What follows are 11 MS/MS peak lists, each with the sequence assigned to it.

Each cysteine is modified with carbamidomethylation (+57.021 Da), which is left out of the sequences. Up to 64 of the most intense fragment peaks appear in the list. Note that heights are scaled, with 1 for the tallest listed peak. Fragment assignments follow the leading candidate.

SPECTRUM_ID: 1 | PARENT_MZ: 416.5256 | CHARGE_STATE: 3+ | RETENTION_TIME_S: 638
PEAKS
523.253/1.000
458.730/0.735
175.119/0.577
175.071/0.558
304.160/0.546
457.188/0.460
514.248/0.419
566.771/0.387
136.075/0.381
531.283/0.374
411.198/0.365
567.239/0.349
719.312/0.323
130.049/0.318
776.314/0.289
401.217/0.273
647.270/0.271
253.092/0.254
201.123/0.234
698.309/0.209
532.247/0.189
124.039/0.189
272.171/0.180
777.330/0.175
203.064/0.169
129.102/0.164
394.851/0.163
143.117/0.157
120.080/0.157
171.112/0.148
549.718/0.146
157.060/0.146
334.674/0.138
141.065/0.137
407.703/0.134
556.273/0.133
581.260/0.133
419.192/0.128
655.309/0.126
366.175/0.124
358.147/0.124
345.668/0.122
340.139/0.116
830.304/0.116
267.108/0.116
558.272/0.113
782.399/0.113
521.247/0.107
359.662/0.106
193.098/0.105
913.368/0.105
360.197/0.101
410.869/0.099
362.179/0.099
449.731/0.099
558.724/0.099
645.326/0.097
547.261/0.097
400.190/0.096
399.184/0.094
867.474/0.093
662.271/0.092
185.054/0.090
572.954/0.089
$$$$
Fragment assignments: 175.119 y1 +R; 360.197 y4 +GGA; 532.247 y6 +DG; 645.326 y7 +I; 401.217 y8(2+) +R; 458.730 y9(2+) +D; 523.253 y10(2+) +E; 566.771 y11(2+) +S; 203.064 b2 +DS; 400.190 y5-NH3; 449.731 y9-H2O(2+); 514.248 y10-H2O(2+); 185.054 b2-H2O; 698.309 b6-H2O; 175.071 a2
Suggested sequence: DSEDRIDGGGAR (confident, 99%)
Mods: none; Chemical formula: C47H78N18O22; Species: Caenorhabditis elegans; Observed mass: 1246.555 Da; Residues the ladder does not order: D7-G8, G9-A11

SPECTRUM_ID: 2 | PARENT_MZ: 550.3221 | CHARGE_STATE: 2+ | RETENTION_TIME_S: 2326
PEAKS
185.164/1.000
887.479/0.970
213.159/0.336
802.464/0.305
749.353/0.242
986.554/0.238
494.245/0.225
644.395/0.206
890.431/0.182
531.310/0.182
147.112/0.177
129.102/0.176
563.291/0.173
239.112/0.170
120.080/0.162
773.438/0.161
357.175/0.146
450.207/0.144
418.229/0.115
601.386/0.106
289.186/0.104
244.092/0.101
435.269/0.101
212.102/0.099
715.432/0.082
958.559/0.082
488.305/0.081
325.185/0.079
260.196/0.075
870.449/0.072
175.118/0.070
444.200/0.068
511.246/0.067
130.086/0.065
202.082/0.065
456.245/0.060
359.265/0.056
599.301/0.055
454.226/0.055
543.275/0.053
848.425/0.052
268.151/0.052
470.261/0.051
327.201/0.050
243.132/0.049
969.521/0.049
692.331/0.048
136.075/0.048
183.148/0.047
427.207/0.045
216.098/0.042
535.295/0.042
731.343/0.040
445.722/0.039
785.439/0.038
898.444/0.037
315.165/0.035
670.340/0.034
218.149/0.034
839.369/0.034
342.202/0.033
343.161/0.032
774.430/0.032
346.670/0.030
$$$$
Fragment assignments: 147.112 y1 +K; 218.149 y2 +A; 289.186 y3 +A; 418.229 y4 +E; 531.310 y5 +L; 644.395 y6 +L; 773.438 y7 +E; 887.479 y8 +N; 986.554 y9 +V; 213.159 b2 +IV; 327.201 b3 +N; 456.245 b4 +E; 129.102 y1-H2O; 130.086 y1-NH3; 870.449 y8-NH3; 969.521 y9-NH3; 185.164 a2; 216.098 int NE-CO; 243.132 int EL; 244.092 int NE; 343.161 int VNE; 357.175 int NEL; 470.261 int NELL
Suggested sequence: IVNELLEAAK (confident, 99%)
Mods: none; Chemical formula: C49H86N12O16; Species: Caenorhabditis elegans; Observed mass: 1098.630 Da; Residues the ladder does not order: none

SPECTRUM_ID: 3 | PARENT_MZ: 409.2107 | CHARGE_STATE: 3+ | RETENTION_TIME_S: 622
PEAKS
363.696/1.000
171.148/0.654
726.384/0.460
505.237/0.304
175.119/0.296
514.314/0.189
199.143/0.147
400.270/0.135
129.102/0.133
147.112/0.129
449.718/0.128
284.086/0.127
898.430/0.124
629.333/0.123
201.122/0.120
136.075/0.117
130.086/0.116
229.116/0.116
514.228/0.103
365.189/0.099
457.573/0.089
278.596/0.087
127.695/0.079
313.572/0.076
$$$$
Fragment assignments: 175.119 y1 +R; 400.270 y3 +PK; 514.314 y4 +N; 629.333 y5 +D; 726.384 y6 +P; 363.696 y6(2+); 898.430 y8 +GD; 449.718 y8(2+); 199.143 b2 +VV; 505.237 y9-H2O(2+); 171.148 a2; 201.122 int VE-CO; 229.116 int VE
Suggested sequence: VVEGDPDNPKR (confident, 99%)
Mods: none; Chemical formula: C51H84N16O19; Species: Caenorhabditis elegans; Observed mass: 1224.610 Da; Residues the ladder does not order: G4-D5, P9-K10

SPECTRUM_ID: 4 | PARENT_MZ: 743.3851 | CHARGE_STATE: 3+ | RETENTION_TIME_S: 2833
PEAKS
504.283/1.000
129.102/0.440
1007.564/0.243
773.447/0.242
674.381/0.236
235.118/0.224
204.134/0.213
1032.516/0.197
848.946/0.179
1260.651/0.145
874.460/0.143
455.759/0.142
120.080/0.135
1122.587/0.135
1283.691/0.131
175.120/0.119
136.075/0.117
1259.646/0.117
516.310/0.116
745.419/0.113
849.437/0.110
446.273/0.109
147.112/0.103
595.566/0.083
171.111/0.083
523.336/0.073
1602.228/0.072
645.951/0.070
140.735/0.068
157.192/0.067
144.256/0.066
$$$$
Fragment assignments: 175.120 y1 +R; 446.273 y4 +ATV; 674.381 y6 +LD; 773.447 y7 +V; 455.759 y8(2+) +H; 1007.564 y9 +P; 504.283 y9(2+); 1122.587 y10 +D; 848.946 y15(2+); 171.111 b2 +LG; 235.118 int PH
Suggested sequence: LGLTM[+15.9949]SQM[+15.9949]VIDPHVLDATVR (probable, 90%)
Mods: oxidation on M5 and oxidation on M8; Chemical formula: C95H162N26O31S2; Species: Caenorhabditis elegans; Observed mass: 2227.133 Da; Residues the ladder does not order: L1-G2, L3-M5, S6-I10, L15-D16, A17-V19

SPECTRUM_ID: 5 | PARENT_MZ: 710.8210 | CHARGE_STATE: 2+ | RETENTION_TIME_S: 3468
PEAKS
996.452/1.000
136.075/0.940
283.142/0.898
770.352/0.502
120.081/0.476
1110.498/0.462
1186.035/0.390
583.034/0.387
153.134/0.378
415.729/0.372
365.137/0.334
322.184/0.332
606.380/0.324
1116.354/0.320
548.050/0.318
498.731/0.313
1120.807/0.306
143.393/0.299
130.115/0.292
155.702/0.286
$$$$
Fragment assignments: 322.184 y2 +FR; 770.352 y5 +WFD; 996.452 y7 +PE; 498.731 y7(2+); 1110.498 y8 +N; 283.142 a2; 120.081 Imm-F; 136.075 Imm-Y
Suggested sequence: YFNPEWFDFR (probable, 90%)
Mods: none; Chemical formula: C71H85N15O17; Species: Caenorhabditis elegans; Observed mass: 1419.627 Da; Residues the ladder does not order: Y1-F2, P4-E5, W6-D8, F9-R10

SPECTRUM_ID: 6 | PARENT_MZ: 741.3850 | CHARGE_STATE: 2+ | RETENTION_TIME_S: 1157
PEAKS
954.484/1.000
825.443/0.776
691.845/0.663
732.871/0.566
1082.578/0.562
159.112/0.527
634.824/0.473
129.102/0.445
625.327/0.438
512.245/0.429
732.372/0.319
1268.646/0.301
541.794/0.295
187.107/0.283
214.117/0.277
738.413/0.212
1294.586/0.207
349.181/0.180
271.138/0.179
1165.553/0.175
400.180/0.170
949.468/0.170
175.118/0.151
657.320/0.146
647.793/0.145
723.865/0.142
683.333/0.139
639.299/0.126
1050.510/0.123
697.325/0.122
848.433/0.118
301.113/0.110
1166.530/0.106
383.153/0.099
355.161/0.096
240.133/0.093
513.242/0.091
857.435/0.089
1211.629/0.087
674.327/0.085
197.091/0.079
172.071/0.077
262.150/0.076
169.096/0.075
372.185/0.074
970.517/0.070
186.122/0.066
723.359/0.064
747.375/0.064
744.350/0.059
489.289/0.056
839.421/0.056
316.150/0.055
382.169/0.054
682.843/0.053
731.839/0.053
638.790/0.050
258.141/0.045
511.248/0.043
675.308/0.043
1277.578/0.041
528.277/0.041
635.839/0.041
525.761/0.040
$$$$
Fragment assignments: 175.118 y1 +R; 262.150 y2 +S; 349.181 y3 +S; 512.245 y4 +Y; 625.327 y5 +I; 738.413 y6 +I; 825.443 y7 +S; 954.484 y8 +E; 1082.578 y9 +K; 541.794 y9(2+); 1211.629 y10 +E; 1268.646 y11 +G; 634.824 y11(2+); 691.845 y12(2+) +N; 214.117 b2 +VN; 271.138 b3 +G; 400.180 b4 +E; 528.277 b5 +K; 657.320 b6 +E; 744.350 b7 +S; 857.435 b8 +I; 970.517 b9 +I; 682.843 y12-H2O(2+); 683.333 y12-NH3(2+); 197.091 b2-NH3; 382.169 b4-H2O; 383.153 b4-NH3; 511.248 b5-NH3; 839.421 b8-H2O; 186.122 a2; 372.185 a4; 732.372 precursor-H2O(2+); 732.871 precursor-NH3(2+); 172.071 int NG; 301.113 int NGE
Suggested sequence: VNGEKESIIYSSR (confident, 99%)
Mods: none; Chemical formula: C63H104N18O23; Observed mass: 1480.755 Da; Residues the ladder does not order: none

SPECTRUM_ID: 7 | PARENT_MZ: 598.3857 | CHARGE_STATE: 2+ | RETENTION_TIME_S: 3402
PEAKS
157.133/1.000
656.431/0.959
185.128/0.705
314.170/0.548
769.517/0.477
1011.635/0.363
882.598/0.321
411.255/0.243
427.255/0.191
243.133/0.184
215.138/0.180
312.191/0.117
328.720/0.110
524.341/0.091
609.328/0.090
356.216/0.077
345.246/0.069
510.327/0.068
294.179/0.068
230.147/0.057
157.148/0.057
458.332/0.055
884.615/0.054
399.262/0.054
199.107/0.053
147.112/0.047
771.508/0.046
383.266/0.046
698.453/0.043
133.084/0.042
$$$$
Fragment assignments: 147.112 y1 +K; 345.246 y3 +VV; 458.332 y4 +L; 656.431 y6 +PT; 328.720 y6(2+); 769.517 y7 +L; 882.598 y8 +I; 1011.635 y9 +E; 185.128 b2 +AL; 314.170 b3 +E; 427.255 b4 +I; 157.133 a2; 199.107 int PT; 215.138 int TL; 243.133 int LE; 294.179 int LPT-H2O; 312.191 int LPT; 356.216 int LEI; 411.255 int PTLV; 510.327 int PTLVV
Suggested sequence: ALEILPTLVVK (confident, 99%)
Mods: none; Chemical formula: C57H102N12O15; Species: Caenorhabditis elegans; Observed mass: 1194.757 Da; Residues the ladder does not order: A1-L2, P6-T7

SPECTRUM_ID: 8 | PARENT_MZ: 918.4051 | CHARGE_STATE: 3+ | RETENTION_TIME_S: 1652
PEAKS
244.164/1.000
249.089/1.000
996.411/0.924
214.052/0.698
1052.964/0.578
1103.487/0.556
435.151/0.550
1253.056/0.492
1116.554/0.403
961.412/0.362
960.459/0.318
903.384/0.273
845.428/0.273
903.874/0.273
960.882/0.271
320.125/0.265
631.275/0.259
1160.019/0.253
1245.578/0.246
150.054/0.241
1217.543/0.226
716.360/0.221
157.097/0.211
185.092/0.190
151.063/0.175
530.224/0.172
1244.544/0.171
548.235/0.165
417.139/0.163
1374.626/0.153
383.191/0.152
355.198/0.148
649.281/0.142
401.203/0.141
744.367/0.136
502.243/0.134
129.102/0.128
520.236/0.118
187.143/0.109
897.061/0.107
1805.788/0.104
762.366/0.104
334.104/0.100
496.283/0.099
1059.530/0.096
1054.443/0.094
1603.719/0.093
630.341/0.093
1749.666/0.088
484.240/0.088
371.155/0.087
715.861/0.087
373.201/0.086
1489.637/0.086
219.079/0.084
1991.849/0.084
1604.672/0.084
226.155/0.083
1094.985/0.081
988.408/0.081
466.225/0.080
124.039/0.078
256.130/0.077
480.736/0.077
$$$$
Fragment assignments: 244.164 y2 +PK; 373.201 y3 +E; 502.243 y4 +E; 630.341 y5 +K; 845.428 y7 +TN; 960.459 y8 +D; 480.736 y8(2+); 1059.530 y9 +V; 1116.554 y10 +G; 1245.578 y11 +E; 1374.626 y12 +E; 1489.637 y13 +D; 1603.719 y14 +N; 1805.788 y16 +SD; 903.384 y16(2+); 960.882 y17(2+) +D; 1991.849 y18 +A; 996.411 y18(2+); 1052.964 y19(2+) +I; 1103.487 y20(2+) +T; 1160.019 y21(2+) +L; 1217.543 y22(2+) +D; 1253.056 y23(2+) +A; 249.089 b2 +TM[+15.9949]; 320.125 b3 +A; 435.151 b4 +D; 548.235 b5 +L; 649.281 b6 +T; 762.366 b7 +I; 129.102 y1-H2O; 226.155 y2-H2O; 355.198 y3-H2O; 484.240 y4-H2O; 1094.985 y20-NH3(2+); 1244.544 y23-NH3(2+); 185.092 b2-CH4SO; 256.130 b3-CH4SO; 371.155 b4-CH4SO; 417.139 b4-H2O; 530.224 b5-H2O; 631.275 b6-H2O; 744.367 b7-H2O; 520.236 a5; 897.061 precursor-CH4SO(3+); 157.097 int GV; 219.079 int M[+15.9949]A; 334.104 int M[+15.9949]AD; 401.203 int ADLT
Suggested sequence: TM[+15.9949]ADLTIADSDNDEEGVDTNKEEPK (confident, 99%)
Mods: oxidation on M2; Chemical formula: C110H177N29O51S; Species: Caenorhabditis elegans; Observed mass: 2752.193 Da; Residues the ladder does not order: T1-M2, S10-D11, T19-N20, P24-K25

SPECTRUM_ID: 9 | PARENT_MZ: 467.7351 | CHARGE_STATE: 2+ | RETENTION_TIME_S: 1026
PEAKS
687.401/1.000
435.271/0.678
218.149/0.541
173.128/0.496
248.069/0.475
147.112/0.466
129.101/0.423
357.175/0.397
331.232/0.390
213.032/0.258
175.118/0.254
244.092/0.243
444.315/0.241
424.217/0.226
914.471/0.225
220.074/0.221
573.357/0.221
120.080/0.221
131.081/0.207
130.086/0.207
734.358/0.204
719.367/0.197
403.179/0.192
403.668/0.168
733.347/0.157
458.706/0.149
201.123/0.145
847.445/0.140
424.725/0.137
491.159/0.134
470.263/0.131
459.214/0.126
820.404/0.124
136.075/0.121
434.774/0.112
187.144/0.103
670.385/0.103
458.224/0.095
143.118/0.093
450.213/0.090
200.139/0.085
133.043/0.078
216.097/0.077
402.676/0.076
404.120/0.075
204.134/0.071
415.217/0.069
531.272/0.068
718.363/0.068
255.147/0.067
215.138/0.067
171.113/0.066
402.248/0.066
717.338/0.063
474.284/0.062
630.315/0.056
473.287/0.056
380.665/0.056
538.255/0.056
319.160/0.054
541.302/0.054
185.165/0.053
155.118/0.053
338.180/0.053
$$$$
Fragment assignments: 147.112 y1 +K; 218.149 y2 +A; 331.232 y3 +L; 444.315 y4 +I; 573.357 y5 +E; 687.401 y6 +N; 424.217 y7(2+) +C; 248.069 b2 +SC; 129.101 y1-H2O; 130.086 y1-NH3; 200.139 y2-H2O; 201.123 y2-NH3; 415.217 y7-H2O(2+); 220.074 a2; 357.175 int NEI; 404.120 int CNE; 133.043 Imm-C(cam)
Suggested sequence: SCNEILAK (confident, 99%)
Mods: only the fixed ones; Chemical formula: C38H67N11O14S; Species: Caenorhabditis elegans; Observed mass: 933.456 Da; Residues the ladder does not order: none

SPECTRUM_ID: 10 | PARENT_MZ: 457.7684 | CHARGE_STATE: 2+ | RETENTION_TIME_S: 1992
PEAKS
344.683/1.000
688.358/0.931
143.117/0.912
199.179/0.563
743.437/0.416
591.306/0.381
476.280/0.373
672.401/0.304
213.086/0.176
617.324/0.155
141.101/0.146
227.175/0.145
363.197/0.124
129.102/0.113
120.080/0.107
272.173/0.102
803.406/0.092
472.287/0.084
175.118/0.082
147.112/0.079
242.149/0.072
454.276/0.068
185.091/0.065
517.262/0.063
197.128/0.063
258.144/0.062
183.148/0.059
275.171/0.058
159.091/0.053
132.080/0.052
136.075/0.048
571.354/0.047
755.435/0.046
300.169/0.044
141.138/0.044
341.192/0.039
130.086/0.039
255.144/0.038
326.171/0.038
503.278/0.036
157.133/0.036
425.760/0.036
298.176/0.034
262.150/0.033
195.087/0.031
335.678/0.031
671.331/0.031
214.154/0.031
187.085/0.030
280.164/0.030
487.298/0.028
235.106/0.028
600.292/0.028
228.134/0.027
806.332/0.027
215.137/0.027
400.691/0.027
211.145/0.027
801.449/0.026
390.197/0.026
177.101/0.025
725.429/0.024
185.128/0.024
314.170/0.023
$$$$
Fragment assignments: 175.118 y1 +R; 262.150 y2 +S; 363.197 y3 +T; 476.280 y4 +I; 591.306 y5 +D; 688.358 y6 +P; 344.683 y6(2+); 801.449 y7 +L; 227.175 b2 +LL; 671.331 y6-NH3; 335.678 y6-H2O(2+); 199.179 a2; 183.148 int LP-CO; 185.091 int PD-CO; 197.128 int IT-H2O; 211.145 int LP; 213.086 int PD; 215.137 int IT; 326.171 int LPD
Suggested sequence: LLPDITSR (confident, 99%)
Mods: none; Chemical formula: C40H71N11O13; Species: Caenorhabditis elegans; Observed mass: 913.522 Da; Residues the ladder does not order: none

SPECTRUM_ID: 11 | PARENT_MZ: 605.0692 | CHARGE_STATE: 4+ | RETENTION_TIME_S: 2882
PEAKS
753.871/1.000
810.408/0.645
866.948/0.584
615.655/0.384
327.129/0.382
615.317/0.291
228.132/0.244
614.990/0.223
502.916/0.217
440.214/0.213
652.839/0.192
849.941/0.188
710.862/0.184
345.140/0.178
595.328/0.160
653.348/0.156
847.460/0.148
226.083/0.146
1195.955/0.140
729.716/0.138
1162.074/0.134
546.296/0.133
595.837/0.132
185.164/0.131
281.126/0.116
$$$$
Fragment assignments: 847.460 y9; 595.328 y12(2+) +VSR; 652.839 y13(2+) +D; 753.871 y15(2+) +SD; 502.916 y15(3+); 810.408 y16(2+) +L; 866.948 y17(2+) +L; 345.140 b3 +ENT; 226.083 b2-H2O; 327.129 b3-H2O; 440.214 b4-H2O; 228.132 int VQ
Suggested sequence: ENTIVQLLSDDVSRPGAVHGGPR (probable, 90%)
Mods: none; Chemical formula: C102H169N33O35; Species: Caenorhabditis elegans; Observed mass: 2416.248 Da; Residues the ladder does not order: E1-T3, I4-Q6, S9-D10, V12-R14, P15-R23

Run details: The sample was obtained from Caenorhabditis elegans. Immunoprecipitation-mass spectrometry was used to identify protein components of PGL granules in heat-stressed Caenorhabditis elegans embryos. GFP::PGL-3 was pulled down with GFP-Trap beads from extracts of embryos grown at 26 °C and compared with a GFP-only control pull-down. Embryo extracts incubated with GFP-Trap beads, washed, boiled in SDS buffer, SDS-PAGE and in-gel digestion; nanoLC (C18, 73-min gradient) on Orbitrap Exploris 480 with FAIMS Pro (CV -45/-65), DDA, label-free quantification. The sample: material: embryos; treatment: heat stress (26 °C); extract: GFP-Trap immunoprecipitation. Proteolysis: trypsin. Instrument = Orbitrap Exploris 480; fragmentation = HCD.